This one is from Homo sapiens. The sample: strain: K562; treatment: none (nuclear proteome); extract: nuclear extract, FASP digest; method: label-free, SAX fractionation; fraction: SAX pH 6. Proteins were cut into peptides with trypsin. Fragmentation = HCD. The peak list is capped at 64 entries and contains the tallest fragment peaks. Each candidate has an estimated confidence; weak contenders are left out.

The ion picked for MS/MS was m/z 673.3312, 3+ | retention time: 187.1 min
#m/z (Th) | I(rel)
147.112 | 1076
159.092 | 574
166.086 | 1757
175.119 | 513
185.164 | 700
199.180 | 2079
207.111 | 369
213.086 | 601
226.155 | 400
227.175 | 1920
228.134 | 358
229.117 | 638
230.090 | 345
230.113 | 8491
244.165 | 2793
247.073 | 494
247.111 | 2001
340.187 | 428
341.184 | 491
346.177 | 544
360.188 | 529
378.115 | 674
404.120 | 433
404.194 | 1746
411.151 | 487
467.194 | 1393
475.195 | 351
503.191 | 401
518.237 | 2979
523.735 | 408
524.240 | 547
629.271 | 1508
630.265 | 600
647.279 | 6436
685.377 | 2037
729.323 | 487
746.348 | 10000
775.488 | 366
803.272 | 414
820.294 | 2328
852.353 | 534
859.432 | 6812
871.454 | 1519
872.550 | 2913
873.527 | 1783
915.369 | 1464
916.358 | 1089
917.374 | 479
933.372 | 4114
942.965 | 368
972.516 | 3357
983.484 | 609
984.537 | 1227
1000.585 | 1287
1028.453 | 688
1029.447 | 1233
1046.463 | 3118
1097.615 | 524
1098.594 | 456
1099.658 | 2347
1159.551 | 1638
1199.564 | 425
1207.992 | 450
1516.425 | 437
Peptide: GMGM(ox)NSPELLLLVENC(cam)PK
Assignment confidence: 0.55
Other candidates: GM(ox)GMNSPELLLLVENC(cam)PK [0.40]
From protein: Symplekin (SYMPK, Q92797)
Location: 833-850
Peak identities (top candidate):
147.112: y1
199.180: internal-LL-28
226.155: y2-18
227.175: internal-LL
229.117: internal-VE
244.165: y2
340.187: internal-PEL
404.120: internal-ENC(cam)
404.194: y3
503.191: internal-VENC(cam)
518.237: y4
629.271: y5-18
647.279: y5
729.323: y6-17
746.348: y6
803.272: b8-17
820.294: b8
859.432: y7
915.369: b9-18
916.358: b9-17
933.372: b9
972.516: y8
1028.453: b10-18
1046.463: b10
1159.551: b11